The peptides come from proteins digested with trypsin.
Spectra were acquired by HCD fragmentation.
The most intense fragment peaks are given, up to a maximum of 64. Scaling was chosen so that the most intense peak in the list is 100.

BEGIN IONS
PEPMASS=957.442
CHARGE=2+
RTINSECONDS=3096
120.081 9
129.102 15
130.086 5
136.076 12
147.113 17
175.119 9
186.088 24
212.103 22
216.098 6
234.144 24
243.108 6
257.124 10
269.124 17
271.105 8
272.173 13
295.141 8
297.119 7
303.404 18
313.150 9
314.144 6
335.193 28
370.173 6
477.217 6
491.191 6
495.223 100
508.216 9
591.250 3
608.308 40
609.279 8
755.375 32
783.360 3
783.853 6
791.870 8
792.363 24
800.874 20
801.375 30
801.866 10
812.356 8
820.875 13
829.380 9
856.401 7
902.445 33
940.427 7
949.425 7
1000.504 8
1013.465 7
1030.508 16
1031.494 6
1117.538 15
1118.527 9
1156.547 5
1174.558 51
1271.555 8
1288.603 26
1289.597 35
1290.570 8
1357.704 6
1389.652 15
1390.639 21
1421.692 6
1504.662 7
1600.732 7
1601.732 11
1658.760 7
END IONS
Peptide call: ANAGPNTNGSQFFIC[Carbamidomethyl]TSK
Confidence: 0.99
Modified residues: carbamidomethylation on C15
Calculated mass: 1912.8738 Da
Cleavages seen: 15 of 17
Source protein: Peptidyl-prolyl cis-trans isomerase (AWC38_SpisGene14120, A0A2B4RXU3)
Species: Stylophora pistillata
Termini: one end was not made by the enzyme
Order not shown by the fragments: A1-N2, P5-N6
Peak identities: y4 495.223; y10 1174.558; y5 608.308; y11 iso1 1289.597; y7 902.445; y6 755.375; y14++ iso1 801.375; y3 335.193; y11 1288.603; b2 186.088; y2 234.144; y14-NH3++ 792.363; internal-PN 212.103; y14++ 800.874; y1 147.113; internal-GPN 269.124; y8 1030.508; y1-H2O 129.102; y9 1117.538; y12 1389.652; y15-NH3++ 820.875; y14 iso1 1601.732; b3 257.124; F immonium 120.081; b6-NH3 508.216; y15++ 829.380; internal-PNT 313.150; internal-PNT-H2O 295.141; y14-H2O++ 791.870; y8-NH3 1013.465; b4-NH3 297.119; y16-NH3++ 856.401; y14 1600.732; b4 314.144; internal-NT 216.098; internal-NAG 243.108; internal-GPNT 370.173; y4-H2O 477.217; y1-NH3 130.086; y10-H2O 1156.547